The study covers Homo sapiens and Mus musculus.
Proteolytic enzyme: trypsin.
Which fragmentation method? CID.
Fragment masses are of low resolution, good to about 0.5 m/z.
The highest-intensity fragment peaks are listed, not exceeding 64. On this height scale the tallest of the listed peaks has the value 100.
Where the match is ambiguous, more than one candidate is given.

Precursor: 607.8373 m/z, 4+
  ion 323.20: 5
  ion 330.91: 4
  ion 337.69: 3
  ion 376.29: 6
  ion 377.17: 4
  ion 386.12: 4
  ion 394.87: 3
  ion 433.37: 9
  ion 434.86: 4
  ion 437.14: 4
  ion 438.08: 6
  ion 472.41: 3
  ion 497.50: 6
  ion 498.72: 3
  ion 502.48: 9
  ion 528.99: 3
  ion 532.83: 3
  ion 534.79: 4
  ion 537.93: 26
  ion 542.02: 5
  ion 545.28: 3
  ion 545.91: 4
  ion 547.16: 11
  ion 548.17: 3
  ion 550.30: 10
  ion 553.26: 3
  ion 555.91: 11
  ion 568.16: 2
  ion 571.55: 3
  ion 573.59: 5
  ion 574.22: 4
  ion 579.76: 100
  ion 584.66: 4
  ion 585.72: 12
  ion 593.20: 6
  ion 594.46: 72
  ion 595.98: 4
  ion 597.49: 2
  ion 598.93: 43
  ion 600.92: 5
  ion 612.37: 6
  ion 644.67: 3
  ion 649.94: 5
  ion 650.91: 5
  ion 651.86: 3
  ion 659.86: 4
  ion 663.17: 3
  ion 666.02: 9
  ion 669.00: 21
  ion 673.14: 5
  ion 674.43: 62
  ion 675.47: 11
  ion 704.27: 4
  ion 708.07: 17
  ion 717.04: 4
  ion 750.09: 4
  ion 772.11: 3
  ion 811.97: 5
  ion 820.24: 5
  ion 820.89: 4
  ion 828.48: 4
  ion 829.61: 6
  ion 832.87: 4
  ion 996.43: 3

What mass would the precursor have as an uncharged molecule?
The value is 2427.320 Da, the product of (m/z − 1.00728) and 4.

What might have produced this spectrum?
1. (+229.16)-MLAEPPQNLIAQSQSGTGK(+229.16), 0.99

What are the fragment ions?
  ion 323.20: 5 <?>
  ion 330.91: 4 <?>
  ion 337.69: 3 <?>
  ion 376.29: 6 <y1>
  ion 377.17: 4 <?>
  ion 386.12: 4 <?>
  ion 394.87: 3 <?>
  ion 433.37: 9 <y2>
  ion 434.86: 4 <?>
  ion 437.14: 4 <?>
  ion 438.08: 6 <?>
  ion 472.41: 3 <?>
  ion 497.50: 6 <?>
  ion 498.72: 3 <?>
  ion 502.48: 9 <?>
  ion 528.99: 3 <?>
  ion 532.83: 3 <?>
  ion 534.79: 4 <?>
  ion 537.93: 26 <y9-H2O^2>
  ion 542.02: 5 <?>
  ion 545.28: 3 <b3>
  ion 545.91: 4 <?>
  ion 547.16: 11 <y9^2>
  ion 548.17: 3 <?>
  ion 550.30: 10 <?>
  ion 553.26: 3 <?>
  ion 555.91: 11 <b8^2>
  ion 568.16: 2 <?>
  ion 571.55: 3 <?>
  ion 573.59: 5 <?>
  ion 574.22: 4 <?>
  ion 579.76: 100 <?>
  ion 584.66: 4 <?>
  ion 585.72: 12 <?>
  ion 593.20: 6 <?>
  ion 594.46: 72 <y10-H2O^2>
  ion 595.98: 4 <?>
  ion 597.49: 2 <?>
  ion 598.93: 43 <?>
  ion 600.92: 5 <?>
  ion 612.37: 6 <?>
  ion 644.67: 3 <?>
  ion 649.94: 5 <?>
  ion 650.91: 5 <?>
  ion 651.86: 3 <?>
  ion 659.86: 4 <?>
  ion 663.17: 3 <?>
  ion 666.02: 9 <?>
  ion 669.00: 21 <b10^2>
  ion 673.14: 5 <?>
  ion 674.43: 62 <b4>
  ion 675.47: 11 <b4+i>
  ion 704.27: 4 <?>
  ion 708.07: 17 <y12-H2O^2>
  ion 717.04: 4 <?>
  ion 750.09: 4 <?>
  ion 772.11: 3 <?>
  ion 811.97: 5 <?>
  ion 820.24: 5 <?>
  ion 820.89: 4 <?>
  ion 828.48: 4 <?>
  ion 829.61: 6 <?>
  ion 832.87: 4 <?>
  ion 996.43: 3 <?>

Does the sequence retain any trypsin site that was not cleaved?
No missed cleavages.

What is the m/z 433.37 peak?
For m/z 433.37, the assignment is y2: the last 2 residues (GK), charge 1+.

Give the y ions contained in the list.
y1, y2 and y9.